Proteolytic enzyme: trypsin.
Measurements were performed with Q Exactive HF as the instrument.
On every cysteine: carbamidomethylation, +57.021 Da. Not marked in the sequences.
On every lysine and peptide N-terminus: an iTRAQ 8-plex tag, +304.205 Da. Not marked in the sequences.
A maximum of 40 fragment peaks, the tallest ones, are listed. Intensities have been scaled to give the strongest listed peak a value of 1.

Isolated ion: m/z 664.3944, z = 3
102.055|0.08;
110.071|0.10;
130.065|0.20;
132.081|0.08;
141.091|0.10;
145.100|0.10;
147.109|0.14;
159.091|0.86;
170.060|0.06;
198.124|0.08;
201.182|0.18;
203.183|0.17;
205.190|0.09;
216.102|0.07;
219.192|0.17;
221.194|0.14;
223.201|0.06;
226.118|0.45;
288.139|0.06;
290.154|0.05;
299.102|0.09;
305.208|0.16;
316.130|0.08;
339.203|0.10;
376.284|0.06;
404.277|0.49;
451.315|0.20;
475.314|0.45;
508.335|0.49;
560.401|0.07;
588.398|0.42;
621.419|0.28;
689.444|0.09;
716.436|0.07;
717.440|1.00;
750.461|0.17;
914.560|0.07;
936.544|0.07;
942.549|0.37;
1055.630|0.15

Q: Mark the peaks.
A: 451.32 -> y1, 508.34 -> y2, 621.42 -> y3, 750.46 -> y4, 936.54 -> y5, 404.28 -> b1, 475.31 -> b2, 588.40 -> b3, 717.44 -> b4, 942.55 -> b6, 1055.63 -> b7, 376.28 -> a1, 560.40 -> a3, 689.44 -> a4, 914.56 -> a6, 198.12 -> internal PQ-CO, 226.12 -> internal PQ, 102.06 -> imm E, 159.09 -> imm W, 305.21 -> whole tag

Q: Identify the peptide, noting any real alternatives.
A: VALEPQLWELGK 0.99